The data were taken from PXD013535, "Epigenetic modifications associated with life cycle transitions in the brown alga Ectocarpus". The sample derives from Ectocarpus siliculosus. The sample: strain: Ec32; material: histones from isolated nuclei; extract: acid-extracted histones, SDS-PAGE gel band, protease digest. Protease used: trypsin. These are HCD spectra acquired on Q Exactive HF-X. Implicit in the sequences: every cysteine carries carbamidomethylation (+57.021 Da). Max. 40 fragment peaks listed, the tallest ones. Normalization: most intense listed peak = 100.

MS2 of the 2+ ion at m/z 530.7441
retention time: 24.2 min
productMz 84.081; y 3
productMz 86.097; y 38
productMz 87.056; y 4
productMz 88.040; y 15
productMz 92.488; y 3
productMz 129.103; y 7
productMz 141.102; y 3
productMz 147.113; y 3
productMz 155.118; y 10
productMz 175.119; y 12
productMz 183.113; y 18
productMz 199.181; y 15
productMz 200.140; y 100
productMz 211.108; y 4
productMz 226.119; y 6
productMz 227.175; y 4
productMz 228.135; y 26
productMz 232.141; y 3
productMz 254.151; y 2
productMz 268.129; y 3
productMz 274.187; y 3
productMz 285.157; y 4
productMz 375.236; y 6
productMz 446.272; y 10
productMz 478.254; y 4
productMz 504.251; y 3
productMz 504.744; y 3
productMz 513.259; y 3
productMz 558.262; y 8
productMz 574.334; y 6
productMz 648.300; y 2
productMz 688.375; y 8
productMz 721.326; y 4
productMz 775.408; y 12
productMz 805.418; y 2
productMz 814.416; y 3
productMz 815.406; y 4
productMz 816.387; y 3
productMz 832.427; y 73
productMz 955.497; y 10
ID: GGPQYPNDGR, highly likely
Formula: C44H65N15O16
Monoisotopic mass: 1059.4734 Da
Mass error: +0.3 ppm
Share of listed intensity explained: 10%
Measured neutral mass: 1059.474 Da
Ion assignments: {"y1": 175.12, "y2": 232.14, "y5": 558.26, "y6": 721.33, "a2": 87.06, "imm. D": 88.04}
Looks chimeric with: NLGSNQATVR/2 at m/z 530.28, with b2 228.14, y2 274.19, b3 285.16, y3 375.24, y4 446.27, y5 574.33, y6 688.38, y7 775.41, y8 832.43